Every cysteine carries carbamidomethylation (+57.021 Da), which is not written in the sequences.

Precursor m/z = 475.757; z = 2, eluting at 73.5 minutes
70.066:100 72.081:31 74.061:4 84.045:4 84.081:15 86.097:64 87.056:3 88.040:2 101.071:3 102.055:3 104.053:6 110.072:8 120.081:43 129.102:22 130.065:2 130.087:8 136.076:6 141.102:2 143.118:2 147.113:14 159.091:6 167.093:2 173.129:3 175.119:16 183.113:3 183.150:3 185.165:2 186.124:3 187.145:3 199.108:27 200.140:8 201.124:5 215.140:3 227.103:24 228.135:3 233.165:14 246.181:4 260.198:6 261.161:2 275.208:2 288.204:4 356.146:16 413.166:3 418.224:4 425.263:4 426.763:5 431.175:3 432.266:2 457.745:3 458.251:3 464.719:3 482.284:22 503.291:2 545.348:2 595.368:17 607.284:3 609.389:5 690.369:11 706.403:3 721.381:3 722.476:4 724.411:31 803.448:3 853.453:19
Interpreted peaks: 70.066 (imm. P), 84.045 (imm. E-H2O), 86.097 (imm. L/I), 102.055 (imm. E), 110.072 (imm. H), 175.119 (y1), 199.108 (a2), 227.103 (b2), 288.204 (y2), 356.146 (b3), 418.224 (y7-H2O++), 425.263 (y3), 482.284 (y4), 595.368 (y5), 706.403 (y6-H2O), 724.411 (y6), 853.453 (y7)
Likeliest peptide: PEEIGHLR
P(correct): 0.99
Also possible: none close
Molecular formula: C41H67N13O13
Backbone bonds with an ion: 7 of 7
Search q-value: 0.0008
Precursor neutral mass: 949.499 Da
Termini: one end was not made by the enzyme
Order not fixed by the main ion series: none

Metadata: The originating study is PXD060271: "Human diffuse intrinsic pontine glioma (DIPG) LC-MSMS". Sample source (organism): Homo sapiens. Sample conditions: material: cells; extract: anti-Flag immunoprecipitation. Digested with trypsin. Fragment spectra were generated by HCD and measured on Q Exactive HF.